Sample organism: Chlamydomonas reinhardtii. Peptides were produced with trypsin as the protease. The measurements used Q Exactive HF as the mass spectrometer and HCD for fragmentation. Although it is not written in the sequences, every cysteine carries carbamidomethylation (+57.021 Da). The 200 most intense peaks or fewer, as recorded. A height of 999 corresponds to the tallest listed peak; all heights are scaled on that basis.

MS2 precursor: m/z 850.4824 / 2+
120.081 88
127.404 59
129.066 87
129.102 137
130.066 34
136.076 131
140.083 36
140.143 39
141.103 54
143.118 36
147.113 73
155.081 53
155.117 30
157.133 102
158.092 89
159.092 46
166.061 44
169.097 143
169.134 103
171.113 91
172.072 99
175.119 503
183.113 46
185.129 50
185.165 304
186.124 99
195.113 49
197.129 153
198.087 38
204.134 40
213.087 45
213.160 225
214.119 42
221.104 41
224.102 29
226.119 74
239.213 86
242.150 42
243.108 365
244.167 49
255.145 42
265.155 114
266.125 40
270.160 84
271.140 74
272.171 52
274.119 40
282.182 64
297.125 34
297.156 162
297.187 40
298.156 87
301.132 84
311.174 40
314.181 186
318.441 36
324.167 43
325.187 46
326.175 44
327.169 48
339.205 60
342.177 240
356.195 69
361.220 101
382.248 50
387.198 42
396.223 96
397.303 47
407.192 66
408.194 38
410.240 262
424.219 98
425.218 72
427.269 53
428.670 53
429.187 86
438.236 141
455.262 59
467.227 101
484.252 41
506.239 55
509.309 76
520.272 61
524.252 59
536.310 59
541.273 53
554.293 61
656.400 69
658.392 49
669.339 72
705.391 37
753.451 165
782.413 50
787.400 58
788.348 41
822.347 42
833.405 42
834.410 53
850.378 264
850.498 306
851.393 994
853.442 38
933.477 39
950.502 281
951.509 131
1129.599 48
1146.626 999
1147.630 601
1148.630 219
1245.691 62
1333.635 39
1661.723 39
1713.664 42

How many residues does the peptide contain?
18 residues long.

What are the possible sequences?
#1 LVAGNVPVPALGAGPPDR - 99%

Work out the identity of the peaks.
y1-NH3	158.092
y1	175.119
a2	185.165
b2	213.160
int(AGP)	226.119
int(ALG)	242.150
int(AGN)	243.108
int(GNV)	271.140
int(PAL)	282.182
int(NVP)	311.174
int(PALG)	339.205
int(VAGN)	342.177
y3	387.198
int(NVPV)	410.240
a5	427.269
b5-NH3	438.236
b5	455.262
y4-NH3	467.227
y4	484.252
y5-NH3	524.252
y5	541.273
y7	669.339
y8	782.413
y10-NH3	933.477
y10	950.502
y10 isotope	951.509
y12-NH3	1129.599
y12	1146.626
y12 isotope	1147.630
y12 2nd isotope	1148.630
y13	1245.691

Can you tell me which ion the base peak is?
The ion y12 gives the peak at m/z 1146.626; it corresponds to the last 12 residues (PVPALGAGPPDR), charge 1+.